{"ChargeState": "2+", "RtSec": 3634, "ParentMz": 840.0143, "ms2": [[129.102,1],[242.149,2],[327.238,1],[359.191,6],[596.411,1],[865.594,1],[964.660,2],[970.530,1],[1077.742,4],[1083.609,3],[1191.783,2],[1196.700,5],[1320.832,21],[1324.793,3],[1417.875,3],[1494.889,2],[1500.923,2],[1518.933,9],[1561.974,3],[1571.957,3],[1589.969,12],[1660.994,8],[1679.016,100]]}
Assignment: LAGLKILRVINEPTAA (confident, 99%)
Elemental formula: C76H135N21O21
Intensity explained: 94%
Cleavages seen: 14 of 15
Protein match: Heat shock 70 kDa protein 13 (HSPA13, Q2TBX4)
Neutral mass: 1678.014 Da
Assignments: parent 1679.016, b12 1320.832, b15 1589.969, b14 1518.933, y4 359.191, y11 1196.700, b10 1077.742, b13 1417.875, y10 1083.609, b15-18 1571.957, y12 1324.793, a15 1561.974, b14-18 1500.923, b11 1191.783, b9 964.660, b3 242.149, y14 1494.889, y9 970.530, b8 865.594, b6 596.411

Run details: Sample from Bos taurus. The spectra come from peptides that were not subjected to protease digestion.